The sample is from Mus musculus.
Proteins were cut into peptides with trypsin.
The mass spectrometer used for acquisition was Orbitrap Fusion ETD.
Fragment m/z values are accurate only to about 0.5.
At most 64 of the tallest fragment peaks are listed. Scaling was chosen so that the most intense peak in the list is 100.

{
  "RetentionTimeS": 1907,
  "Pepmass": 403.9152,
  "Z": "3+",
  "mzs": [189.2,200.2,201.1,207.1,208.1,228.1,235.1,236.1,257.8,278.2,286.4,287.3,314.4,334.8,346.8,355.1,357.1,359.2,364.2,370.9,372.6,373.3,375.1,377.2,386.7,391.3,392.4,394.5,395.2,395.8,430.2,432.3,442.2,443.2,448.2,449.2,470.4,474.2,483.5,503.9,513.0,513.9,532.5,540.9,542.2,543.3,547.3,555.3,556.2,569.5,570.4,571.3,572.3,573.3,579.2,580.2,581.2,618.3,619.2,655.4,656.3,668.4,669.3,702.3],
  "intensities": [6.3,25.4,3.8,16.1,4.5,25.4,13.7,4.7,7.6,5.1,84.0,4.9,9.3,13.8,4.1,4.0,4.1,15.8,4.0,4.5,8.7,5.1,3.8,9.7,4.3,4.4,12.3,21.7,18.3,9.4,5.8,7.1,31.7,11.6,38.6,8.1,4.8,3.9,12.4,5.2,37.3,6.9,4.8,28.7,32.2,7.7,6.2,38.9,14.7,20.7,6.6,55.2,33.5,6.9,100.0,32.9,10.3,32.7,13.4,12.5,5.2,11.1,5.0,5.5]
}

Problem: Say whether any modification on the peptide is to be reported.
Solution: No reportable modification.

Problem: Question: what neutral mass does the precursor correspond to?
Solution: Subtract 1.00728 from the m/z and multiply the result by 3: 1208.724 Da.

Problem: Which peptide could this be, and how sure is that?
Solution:
* GKGLSVLLSHAK (confident)

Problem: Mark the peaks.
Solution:
555.3: y5
513.0: y10++
542.2: b6
442.2: y4
200.2: y2-H2O
556.2: y5 isotope
334.8: y6++
655.4: b7
668.4: y6
543.3: b6 isotope
656.3: b7 isotope
669.3: y6 isotope
532.5: b11++
355.1: y3

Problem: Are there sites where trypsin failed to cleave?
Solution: 1, located after K2.